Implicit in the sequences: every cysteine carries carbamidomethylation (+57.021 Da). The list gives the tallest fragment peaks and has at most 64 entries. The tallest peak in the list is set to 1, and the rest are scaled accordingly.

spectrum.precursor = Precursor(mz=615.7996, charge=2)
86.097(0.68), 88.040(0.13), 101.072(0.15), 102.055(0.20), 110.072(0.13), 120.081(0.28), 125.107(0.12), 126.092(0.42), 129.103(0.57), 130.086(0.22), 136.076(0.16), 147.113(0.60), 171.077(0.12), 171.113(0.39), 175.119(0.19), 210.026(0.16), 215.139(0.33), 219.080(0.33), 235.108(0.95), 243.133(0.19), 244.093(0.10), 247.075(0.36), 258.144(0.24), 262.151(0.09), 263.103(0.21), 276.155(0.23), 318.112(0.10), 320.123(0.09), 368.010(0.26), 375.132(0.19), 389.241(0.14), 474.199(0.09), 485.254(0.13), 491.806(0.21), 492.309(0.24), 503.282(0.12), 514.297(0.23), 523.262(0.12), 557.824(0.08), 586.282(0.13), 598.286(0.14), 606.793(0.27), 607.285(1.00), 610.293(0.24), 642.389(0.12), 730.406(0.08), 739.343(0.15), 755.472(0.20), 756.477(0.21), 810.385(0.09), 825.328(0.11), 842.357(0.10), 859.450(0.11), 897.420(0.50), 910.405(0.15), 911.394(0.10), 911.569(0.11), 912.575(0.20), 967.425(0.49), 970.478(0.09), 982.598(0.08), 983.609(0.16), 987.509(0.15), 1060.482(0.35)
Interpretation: (ac)-KYSEYEIEK - 90%
Modified residues: acetylation on the N-terminus
Molecular formula: C56H83N11O20
Calculated monoisotopic mass: 1229.5816 Da
Precursor mass error: +2.5 ppm
Bond coverage: 6 of 8
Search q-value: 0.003
Organism: Pristionchus pacificus
Peak labels: Imm-L/I = 86.097, Imm-E = 102.055, y1-H2O+ = 129.103, y1-NH3+ = 130.086, Imm-Y = 136.076, y1+ = 147.113, b1+ = 171.113, y2-H2O+ = 258.144, y2+ = 276.155, y3+ = 389.241, parent-H2O++ = 606.793, parent-NH3++ = 607.285, y6+ = 810.385, b6-NH3+ = 825.328, b6+ = 842.357, y7+ = 897.420, y8+ = 1060.482

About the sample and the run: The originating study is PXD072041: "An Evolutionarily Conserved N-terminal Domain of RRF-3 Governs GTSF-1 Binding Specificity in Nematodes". The study covers Caenorhabditis briggsae and Pristionchus pacificus. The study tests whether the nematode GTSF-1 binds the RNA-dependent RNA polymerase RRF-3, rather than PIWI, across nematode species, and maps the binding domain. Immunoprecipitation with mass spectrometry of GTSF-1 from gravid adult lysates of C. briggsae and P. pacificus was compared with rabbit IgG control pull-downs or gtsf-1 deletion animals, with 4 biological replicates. Conditions of this sample: material: whole animals (gravid adults); genotype: wild type; treatment: IgG control (rabbit IgG); time: adult; extract: immunoprecipitation. The digestion used trypsin. Note that the data were acquired on Q Exactive Plus with HCD fragmentation.